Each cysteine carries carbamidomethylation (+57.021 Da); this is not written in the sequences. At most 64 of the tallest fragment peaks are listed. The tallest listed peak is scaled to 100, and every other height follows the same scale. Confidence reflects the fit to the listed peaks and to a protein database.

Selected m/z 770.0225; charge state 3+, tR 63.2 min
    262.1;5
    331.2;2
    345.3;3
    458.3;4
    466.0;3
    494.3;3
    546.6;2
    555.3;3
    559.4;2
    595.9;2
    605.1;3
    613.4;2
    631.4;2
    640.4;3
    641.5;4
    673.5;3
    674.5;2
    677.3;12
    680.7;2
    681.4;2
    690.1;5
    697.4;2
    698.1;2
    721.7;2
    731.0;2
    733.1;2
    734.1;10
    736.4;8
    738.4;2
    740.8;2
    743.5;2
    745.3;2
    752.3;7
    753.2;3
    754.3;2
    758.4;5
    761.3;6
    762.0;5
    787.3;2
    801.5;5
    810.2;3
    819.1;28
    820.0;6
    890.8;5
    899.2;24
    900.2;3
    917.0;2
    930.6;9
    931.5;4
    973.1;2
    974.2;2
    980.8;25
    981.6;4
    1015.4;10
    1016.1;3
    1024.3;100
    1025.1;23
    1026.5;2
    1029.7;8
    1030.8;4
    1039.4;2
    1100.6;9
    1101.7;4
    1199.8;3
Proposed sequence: TCSYCN[+0.9840]GAGHVAVEQNTILGR - very high, 98%
PTMs: deamidation on N6
Calculated mass: 2307.0372 Da
Precursor error: +3.7 ppm
Share of listed intensity explained: 66%
Bonds covered: 15 of 20
Taxon: Staphylococcus aureus
Neutral mass: 2307.046 Da
Order not shown by the fragments: T1-C2, G9-H10, T17-I18, L19-R21
Fragment matches: 1024.3: y19 2+, 819.1: y16 2+, 980.8: y18 2+, 899.2: y17 2+, 677.3: y19-H2O 3+, 1015.4: y19-H2O 2+ or y19-NH3 2+, 1100.6: y10, 930.6: y8, 1029.7: y9, 690.1: b13 2+, 801.5: y7, 262.1: b2, 1101.7: y10 isotope, 1030.8: y9 isotope, 931.5: y8 isotope, 673.5: y6, 494.3: b4-H2O, 640.4: b12 2+, 1199.8: y11, 555.3: b10 2+, 345.3: y3, 787.3: b6, 559.4: y5, 733.1: y14 2+, 697.4: y13 2+

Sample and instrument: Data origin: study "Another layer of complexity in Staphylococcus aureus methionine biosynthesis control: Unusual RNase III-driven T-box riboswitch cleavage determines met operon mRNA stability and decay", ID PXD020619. The sample was prepared from Staphylococcus aureus subsp. aureus str. Newman. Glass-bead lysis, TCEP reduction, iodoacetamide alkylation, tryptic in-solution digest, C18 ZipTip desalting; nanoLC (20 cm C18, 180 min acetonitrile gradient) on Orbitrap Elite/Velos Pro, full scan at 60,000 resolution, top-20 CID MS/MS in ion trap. Proteins were digested with trypsin. How were the ions fragmented? By CID. Fragments were measured at unit resolution, so match them within 0.5 m/z.